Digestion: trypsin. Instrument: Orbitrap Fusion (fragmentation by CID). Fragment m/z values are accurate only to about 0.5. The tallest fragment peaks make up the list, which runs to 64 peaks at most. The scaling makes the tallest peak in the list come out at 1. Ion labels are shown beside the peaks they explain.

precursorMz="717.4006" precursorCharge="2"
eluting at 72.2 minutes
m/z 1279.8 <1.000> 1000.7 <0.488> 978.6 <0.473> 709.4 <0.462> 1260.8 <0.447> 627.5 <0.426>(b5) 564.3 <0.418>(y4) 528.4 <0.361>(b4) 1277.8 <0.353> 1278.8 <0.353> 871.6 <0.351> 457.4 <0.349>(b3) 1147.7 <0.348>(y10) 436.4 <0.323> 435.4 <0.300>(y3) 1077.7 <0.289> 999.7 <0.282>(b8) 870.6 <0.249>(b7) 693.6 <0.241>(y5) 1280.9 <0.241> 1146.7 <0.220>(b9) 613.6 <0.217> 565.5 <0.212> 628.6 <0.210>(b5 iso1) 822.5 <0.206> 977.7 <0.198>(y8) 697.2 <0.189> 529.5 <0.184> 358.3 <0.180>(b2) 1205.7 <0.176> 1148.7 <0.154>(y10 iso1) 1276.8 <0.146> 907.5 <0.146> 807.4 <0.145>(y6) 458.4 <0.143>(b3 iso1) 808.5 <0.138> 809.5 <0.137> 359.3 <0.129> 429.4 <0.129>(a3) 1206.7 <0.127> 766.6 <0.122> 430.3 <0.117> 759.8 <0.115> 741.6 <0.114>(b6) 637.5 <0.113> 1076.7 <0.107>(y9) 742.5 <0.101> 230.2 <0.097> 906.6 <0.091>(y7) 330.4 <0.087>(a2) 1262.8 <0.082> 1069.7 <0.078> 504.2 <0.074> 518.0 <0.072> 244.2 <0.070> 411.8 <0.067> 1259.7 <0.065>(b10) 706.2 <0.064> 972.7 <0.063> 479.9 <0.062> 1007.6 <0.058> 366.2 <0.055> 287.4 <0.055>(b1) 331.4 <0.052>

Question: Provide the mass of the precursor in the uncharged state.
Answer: Multiplying (m/z − 1.00728) by 2 gives a neutral mass of 1432.787 Da.

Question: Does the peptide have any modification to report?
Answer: Yes, modified as follows: a TMT 6/10/11-plex tag on the N-terminus.

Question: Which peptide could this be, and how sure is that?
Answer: (+229.16)-GAVAVNEEFLR
Match probability: 0.99
Could also be: nothing close

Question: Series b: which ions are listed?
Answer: b1, b2, b3, b4, b5, b6, b7, b8, b9 and b10.